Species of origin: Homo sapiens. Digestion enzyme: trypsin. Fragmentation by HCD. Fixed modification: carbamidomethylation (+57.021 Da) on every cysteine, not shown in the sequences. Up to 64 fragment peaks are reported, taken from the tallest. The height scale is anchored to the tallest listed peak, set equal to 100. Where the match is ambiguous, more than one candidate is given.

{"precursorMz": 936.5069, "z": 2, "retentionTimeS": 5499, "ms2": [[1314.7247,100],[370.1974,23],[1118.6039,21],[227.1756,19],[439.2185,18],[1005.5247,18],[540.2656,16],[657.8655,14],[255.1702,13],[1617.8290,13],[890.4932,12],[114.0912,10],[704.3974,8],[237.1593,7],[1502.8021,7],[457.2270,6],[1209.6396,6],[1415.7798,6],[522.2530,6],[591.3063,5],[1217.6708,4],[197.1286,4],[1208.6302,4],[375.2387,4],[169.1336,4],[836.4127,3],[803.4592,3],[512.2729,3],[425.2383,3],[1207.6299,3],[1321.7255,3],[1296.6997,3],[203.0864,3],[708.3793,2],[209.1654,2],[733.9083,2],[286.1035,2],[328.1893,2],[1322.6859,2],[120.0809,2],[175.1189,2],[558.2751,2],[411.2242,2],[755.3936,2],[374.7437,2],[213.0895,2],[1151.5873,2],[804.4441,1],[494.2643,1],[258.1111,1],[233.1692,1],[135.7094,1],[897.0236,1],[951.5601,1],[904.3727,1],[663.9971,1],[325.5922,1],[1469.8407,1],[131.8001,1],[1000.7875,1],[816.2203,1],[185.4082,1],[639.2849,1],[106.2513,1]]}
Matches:
* [Acetyl]-VLDSTPVLDSVLSESLR (very high, 99%)
Calculated monoisotopic mass: 1870.9888 Da
Protein: Prostacyclin synthase (PTGIS, Q16647)
Location: 334-350
Organism: Homo sapiens
Precursor neutral mass: 1870.999 Da
Stretches of unproven order: V1-L2, S13-E14, S15-L16
Peaks accounted for: 114.09 = a1, 169.13 = internal-PV-CO, 175.12 = y1, 197.13 = internal-PV, 227.18 = a2, 237.16 = b2-H2O, 255.17 = b2, 370.20 = b3, 375.24 = y3, 425.24 = internal-PVLD, 439.22 = b4-H2O, 457.23 = b4, 494.26 = y9-H2O++, 512.27 = internal-PVLDS, 540.27 = b5-H2O, 558.28 = b5, 591.31 = y5, 657.87 = y12++, 704.40 = y6, 803.46 = y7, 890.49 = y8, 1005.52 = y9, 1118.60 = y10, 1217.67 = y11, 1296.70 = y12-H2O, 1314.72 = y12, 1415.78 = y13, 1502.80 = y14, 1617.83 = y15